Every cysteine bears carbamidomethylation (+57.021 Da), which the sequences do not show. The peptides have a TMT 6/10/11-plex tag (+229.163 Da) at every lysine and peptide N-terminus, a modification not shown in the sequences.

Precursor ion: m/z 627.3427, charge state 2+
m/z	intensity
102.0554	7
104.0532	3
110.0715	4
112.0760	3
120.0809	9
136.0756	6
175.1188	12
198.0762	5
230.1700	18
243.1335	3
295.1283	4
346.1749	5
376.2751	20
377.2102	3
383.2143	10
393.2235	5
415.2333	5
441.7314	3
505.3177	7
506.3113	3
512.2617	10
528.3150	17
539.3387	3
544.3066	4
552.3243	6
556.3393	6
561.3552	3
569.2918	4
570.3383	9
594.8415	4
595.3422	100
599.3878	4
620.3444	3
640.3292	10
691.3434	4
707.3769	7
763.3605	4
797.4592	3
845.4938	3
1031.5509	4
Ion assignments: y1 (175.1188), y3 (393.2235), b1 (377.2102), b5-CH4SO (797.4592), p-CH4SO 2+ (595.3422), Imm-E (102.0554), Imm-M (104.0532), Imm-F (120.0809), cleaved tag (230.1700)
Call: M[+15.9949]ELLEAFR (90%)
Modifications: oxidation on M1
Calculated monoisotopic mass: 1252.6688 Da
Precursor mass error: +1.6 ppm
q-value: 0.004
Protein match: 5-methyltetrahydropteroyltriglutamate--homocysteine methyltransferase (metE, A0ABX6NJU3)
Position in protein: 677-684
Taxon: Oceanidesulfovibrio marinus

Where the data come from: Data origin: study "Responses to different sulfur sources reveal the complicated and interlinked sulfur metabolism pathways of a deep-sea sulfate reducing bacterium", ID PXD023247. Taxonomy: Oceanidesulfovibrio marinus. The peptides result from digestion with trypsin. Tandem mass spectra were obtained on Q Exactive Plus by means of HCD fragmentation.